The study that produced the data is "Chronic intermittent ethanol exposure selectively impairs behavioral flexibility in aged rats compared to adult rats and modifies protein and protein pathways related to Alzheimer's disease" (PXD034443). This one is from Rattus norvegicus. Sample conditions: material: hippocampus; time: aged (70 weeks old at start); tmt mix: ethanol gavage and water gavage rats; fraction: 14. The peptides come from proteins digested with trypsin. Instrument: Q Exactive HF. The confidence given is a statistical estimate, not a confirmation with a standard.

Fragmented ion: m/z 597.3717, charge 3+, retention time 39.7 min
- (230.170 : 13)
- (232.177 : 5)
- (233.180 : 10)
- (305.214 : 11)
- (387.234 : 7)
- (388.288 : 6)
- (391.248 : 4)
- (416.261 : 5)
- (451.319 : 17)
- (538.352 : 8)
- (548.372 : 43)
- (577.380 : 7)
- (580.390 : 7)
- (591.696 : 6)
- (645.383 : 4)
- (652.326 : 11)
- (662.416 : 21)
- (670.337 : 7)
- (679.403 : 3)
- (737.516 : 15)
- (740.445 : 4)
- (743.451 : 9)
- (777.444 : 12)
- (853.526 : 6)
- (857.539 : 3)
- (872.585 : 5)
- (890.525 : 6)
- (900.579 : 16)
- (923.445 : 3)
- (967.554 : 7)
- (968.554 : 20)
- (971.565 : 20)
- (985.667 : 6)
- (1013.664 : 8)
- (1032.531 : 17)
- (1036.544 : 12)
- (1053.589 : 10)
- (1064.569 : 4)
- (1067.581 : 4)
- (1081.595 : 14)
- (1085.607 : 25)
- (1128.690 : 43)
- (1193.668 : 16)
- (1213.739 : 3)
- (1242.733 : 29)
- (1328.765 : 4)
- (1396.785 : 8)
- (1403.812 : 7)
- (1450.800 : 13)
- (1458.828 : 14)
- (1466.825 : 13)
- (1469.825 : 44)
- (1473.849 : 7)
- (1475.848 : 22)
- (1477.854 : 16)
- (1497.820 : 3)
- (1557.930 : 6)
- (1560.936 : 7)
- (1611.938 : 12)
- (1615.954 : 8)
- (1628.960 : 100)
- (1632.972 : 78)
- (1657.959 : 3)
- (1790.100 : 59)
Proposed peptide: [+304.2071]-K[+304.2071]YIDNPK[+304.2071] 0.99
Mods: a TMTpro tag on the N-terminus, a TMTpro tag on K1 and a TMTpro tag on K7 | Chemical formula: C64[13C]21H139N13[15N]6O21 | Calculated mass: 1789.0920 Da | Bond coverage: 6 of 6 | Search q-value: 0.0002 | Protein match: ATP-dependent RNA helicase DDX1 (Ddx1, Q641Y8) | Residues: 311-317 | Measured neutral mass: 1789.093 Da | Residues whose order the peaks leave open: none
Fragment annotation: {"cleaved tag": 305.214, "y1": 451.319, "y2": 548.372, "precursor-NH3^3": 591.696, "y3-NH3": 645.383, "y3": 662.416, "b1": 737.516, "y4": 777.444, "a2": 872.585, "y5": 890.525, "b2": 900.579, "a3": 985.667, "b3": 1013.664, "y6": 1053.589, "b4": 1128.690, "b5": 1242.733, "precursor": 1790.100}